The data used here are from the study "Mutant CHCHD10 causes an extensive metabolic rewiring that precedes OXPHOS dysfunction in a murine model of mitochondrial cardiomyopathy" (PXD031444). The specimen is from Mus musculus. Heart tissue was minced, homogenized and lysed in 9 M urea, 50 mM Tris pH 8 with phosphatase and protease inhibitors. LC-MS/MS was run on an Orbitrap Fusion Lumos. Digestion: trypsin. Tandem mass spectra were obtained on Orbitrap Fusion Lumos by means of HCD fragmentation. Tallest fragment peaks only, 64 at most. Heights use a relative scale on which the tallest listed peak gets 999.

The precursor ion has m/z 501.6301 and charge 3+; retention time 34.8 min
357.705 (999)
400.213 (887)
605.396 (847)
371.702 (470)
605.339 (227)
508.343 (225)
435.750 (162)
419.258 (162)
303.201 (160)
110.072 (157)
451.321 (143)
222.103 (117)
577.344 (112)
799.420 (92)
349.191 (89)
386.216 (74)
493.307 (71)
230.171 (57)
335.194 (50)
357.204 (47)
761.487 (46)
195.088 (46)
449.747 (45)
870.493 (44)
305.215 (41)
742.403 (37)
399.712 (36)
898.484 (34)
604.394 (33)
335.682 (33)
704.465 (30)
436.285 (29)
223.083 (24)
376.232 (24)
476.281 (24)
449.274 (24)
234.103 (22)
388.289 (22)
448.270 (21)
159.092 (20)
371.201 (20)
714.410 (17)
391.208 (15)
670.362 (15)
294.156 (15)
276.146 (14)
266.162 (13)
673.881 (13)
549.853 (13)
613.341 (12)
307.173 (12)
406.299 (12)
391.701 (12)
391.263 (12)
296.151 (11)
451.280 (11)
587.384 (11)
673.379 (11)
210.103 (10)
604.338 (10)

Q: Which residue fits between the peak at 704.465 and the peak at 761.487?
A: The distance between the peaks is 57.022, which fits the residue mass of glycine (G), 57.021.

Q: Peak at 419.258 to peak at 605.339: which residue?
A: The match is tryptophan (W): gap 186.081, residue mass 186.079.

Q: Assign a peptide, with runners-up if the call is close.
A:
  (+304.21)-NWHGVPGK(+304.21) 99%

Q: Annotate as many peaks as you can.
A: immonium H at 110.072, immonium W at 159.092, int(HG) at 195.088, int(HGV) at 294.156, y3++ at 303.201, whole tag at 305.215, b3++ at 371.702, b4-H2O++ at 391.208, a1+ at 391.263, b4-NH3++ at 391.701, b4++ at 400.213, b1+ at 419.258, b5++ at 449.747, y1+ at 451.321, y2+ at 508.343, a2+ at 577.344, y3-H2O+ at 587.384, b2+ at 605.339, y3+ at 605.396, y4+ at 704.465, b3+ at 742.403, y5+ at 761.487, b4+ at 799.420, a5+ at 870.493, b5+ at 898.484

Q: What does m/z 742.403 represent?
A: m/z 742.403 is due to b3+, that is, the first 3 residues (NWH), charge 1+.

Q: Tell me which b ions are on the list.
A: b1, b2, b3, b4 and b5.

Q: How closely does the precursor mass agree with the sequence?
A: The calculated m/z equals 501.6290; accordingly, the error equals +2.3 ppm.